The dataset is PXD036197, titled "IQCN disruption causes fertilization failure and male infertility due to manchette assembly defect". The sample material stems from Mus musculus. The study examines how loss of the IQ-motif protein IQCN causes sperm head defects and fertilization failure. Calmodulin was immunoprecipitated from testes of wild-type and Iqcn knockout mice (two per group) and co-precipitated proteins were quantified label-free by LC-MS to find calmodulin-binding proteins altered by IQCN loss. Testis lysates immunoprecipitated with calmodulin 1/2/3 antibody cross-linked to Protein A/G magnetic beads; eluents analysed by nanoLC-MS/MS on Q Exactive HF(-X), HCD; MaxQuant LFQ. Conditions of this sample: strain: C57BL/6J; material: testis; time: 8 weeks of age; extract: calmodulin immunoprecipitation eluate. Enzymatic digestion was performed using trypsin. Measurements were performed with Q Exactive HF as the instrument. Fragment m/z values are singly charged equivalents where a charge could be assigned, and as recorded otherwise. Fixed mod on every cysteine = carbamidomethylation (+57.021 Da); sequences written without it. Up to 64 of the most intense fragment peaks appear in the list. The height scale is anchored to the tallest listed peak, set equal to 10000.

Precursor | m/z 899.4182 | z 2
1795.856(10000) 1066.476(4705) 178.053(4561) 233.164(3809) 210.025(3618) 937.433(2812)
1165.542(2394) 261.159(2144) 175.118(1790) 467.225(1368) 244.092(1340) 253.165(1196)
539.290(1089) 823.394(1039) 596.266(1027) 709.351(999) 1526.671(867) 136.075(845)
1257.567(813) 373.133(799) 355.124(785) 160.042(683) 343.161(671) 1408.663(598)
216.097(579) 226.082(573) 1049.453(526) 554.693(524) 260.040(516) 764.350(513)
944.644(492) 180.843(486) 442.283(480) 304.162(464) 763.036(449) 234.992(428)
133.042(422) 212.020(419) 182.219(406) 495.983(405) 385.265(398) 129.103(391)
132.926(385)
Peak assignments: 175.12 -> y1 +R, 304.16 -> y2 +E, 467.23 -> y3 +Y, 596.27 -> y4 +E, 709.35 -> y5 +I, 823.39 -> y6 +N, 937.43 -> y7 +N, 1066.48 -> y8 +E, 1165.54 -> y9 +V, 261.16 -> b2 +FL, 1049.45 -> y8-NH3, 233.16 -> a2, 216.10 -> internal EN-CO, 226.08 -> internal EN-H2O, 244.09 -> internal EN, 343.16 -> internal NEV, 355.12 -> internal ENE-H2O, 373.13 -> internal ENE, 136.08 -> immonium Y
First choice: FLENEVENNIEYER
Match confidence: very strong
Other possibilities: -
Mods: none
Calculated monoisotopic mass: 1796.8217 Da
Mass error: +0.1 ppm
Backbone bonds with an ion: 10 of 13
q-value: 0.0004
Source protein: Coiled-coil domain-containing protein 39 (Ccdc39, Q9D5Y1)
Residues: 268-281
Protein's organism: Mus musculus